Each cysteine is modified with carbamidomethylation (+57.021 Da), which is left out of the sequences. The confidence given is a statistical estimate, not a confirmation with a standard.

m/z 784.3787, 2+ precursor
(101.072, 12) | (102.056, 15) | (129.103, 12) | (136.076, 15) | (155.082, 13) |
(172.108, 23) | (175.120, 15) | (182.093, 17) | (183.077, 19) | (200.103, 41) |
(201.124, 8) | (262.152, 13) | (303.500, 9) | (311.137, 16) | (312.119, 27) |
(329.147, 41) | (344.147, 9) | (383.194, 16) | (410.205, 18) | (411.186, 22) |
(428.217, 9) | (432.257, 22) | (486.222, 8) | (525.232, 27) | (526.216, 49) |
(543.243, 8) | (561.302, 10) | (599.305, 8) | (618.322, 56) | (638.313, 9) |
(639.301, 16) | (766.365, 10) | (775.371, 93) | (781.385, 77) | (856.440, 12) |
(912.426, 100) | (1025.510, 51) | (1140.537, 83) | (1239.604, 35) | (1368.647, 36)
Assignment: QAEVDIMYGEGISR (confident)
Modified residues: none
Chemical formula: C66H106N18O24S
Precursor mass error: +5.1 ppm
Share of listed intensity explained: 92%
Bonds covered: 11 of 13
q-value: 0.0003
Explained peaks: 912.426 -> y8, 775.371 -> prec-H2O^2, 1140.537 -> y10, 781.385 -> y7, 618.322 -> y6, 1025.510 -> y9, 526.216 -> b5-NH3, 200.103 -> b2, 329.147 -> b3, 1368.647 -> y12, 1239.604 -> y11, 312.119 -> b3-NH3, 525.232 -> b5-H2O, 172.108 -> a2, 411.186 -> b4-NH3, 432.257 -> y4, 183.077 -> b2-NH3, 410.205 -> b4-H2O, 182.093 -> b2-H2O, 639.301 -> b6-NH3, 311.137 -> b3-H2O, 136.076 -> imm Y, 102.056 -> imm E, 175.120 -> y1, 262.152 -> y2, 101.072 -> a1, 561.302 -> y5, 344.147 -> int. EVD, 638.313 -> b6-H2O, 428.217 -> b4, 543.243 -> b5, 201.124 -> int. IS

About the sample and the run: Sample origin: Cohnella sp. Digestion of the proteins employed trypsin. Mass spectrometer Q Exactive HF, fragmentation HCD.